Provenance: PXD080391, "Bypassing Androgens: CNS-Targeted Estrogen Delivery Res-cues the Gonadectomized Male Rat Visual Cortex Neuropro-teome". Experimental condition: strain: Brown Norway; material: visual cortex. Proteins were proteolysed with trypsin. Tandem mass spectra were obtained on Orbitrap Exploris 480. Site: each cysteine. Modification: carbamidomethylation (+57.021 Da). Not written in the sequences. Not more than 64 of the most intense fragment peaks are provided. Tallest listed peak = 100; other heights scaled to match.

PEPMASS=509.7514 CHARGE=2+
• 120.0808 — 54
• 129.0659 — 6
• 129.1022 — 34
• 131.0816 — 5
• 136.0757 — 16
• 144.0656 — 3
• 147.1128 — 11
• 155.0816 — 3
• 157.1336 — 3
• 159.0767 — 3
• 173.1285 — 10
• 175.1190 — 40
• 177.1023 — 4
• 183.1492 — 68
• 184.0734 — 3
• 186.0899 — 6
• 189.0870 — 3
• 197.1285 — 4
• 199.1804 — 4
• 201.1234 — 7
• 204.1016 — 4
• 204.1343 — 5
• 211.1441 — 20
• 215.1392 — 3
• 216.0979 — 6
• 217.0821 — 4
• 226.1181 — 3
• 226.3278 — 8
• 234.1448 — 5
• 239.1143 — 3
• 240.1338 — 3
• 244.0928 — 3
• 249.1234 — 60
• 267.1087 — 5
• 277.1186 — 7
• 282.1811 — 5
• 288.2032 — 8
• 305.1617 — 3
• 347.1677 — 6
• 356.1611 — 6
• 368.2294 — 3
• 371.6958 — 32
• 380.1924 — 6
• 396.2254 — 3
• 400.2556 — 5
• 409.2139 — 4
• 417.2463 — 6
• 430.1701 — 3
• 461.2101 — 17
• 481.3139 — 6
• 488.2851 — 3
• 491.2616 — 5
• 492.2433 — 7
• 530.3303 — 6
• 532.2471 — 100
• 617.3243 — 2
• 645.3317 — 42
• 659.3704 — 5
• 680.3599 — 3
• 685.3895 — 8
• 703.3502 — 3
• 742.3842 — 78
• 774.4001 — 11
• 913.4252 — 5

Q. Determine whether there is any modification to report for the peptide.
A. None.

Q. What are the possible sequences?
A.
1) EFPIANGDR (0.99)

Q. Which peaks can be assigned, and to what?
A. {"120.0808": "immonium F", "175.1190": "y1", "183.1492": "int PI-CO", "211.1441": "int PI", "249.1234": "a2", "277.1186": "b2", "282.1811": "int PIA", "347.1677": "y3", "356.1611": "b3-H2O", "371.6958": "y7++", "396.2254": "int PIAN", "461.2101": "y4", "532.2471": "y5", "645.3317": "y6", "742.3842": "y7"}

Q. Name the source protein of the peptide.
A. Carbonic anhydrase 2 (Ca2, P27139), residues 19 to 27.

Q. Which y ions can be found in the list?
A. y1, y3, y4, y5, y6 and y7.